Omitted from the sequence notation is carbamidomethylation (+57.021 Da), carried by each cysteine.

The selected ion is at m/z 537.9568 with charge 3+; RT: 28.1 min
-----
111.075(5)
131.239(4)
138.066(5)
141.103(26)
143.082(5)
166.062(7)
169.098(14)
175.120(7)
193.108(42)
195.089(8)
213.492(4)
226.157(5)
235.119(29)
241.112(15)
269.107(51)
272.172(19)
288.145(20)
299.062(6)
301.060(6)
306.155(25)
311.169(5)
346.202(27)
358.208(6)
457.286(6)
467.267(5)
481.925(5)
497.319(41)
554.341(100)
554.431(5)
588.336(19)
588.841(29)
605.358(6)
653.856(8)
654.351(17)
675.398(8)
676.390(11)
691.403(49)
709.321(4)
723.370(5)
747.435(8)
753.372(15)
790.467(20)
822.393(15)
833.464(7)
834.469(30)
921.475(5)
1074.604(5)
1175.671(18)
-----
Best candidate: APHMTGGGIVHGPKPR
Certainty: 99%
Mods: none
Molecular formula: C70H114N24O18S
Theoretical neutral mass: 1610.8464 Da
Error: +1.4 ppm
Measured neutral mass: 1610.849 Da
Marked peaks:
m/z 141.103: a2
m/z 169.098: b2
m/z 175.120: y1
m/z 195.089: internal HG
m/z 226.157: internal PK
m/z 235.119: internal PH
m/z 241.112: internal HM-CO
m/z 269.107: internal HM
m/z 272.172: y2
m/z 288.145: b3-H2O
m/z 306.155: b3
m/z 346.202: y6++
m/z 481.925: y14+++
m/z 497.319: y4
m/z 554.341: y5
m/z 588.336: y12++
m/z 653.856: y13++
m/z 691.403: y6
m/z 709.321: b8
m/z 790.467: y7
m/z 822.393: b9
m/z 921.475: b10
m/z 1074.604: y11
m/z 1175.671: y12

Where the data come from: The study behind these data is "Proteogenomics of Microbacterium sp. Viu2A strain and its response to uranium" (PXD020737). The sample under study is from Microbacterium sp. Recorded for this sample: strain: Viu2A. Proteolytic enzyme: trypsin. Tandem mass spectra were obtained on Q Exactive HF.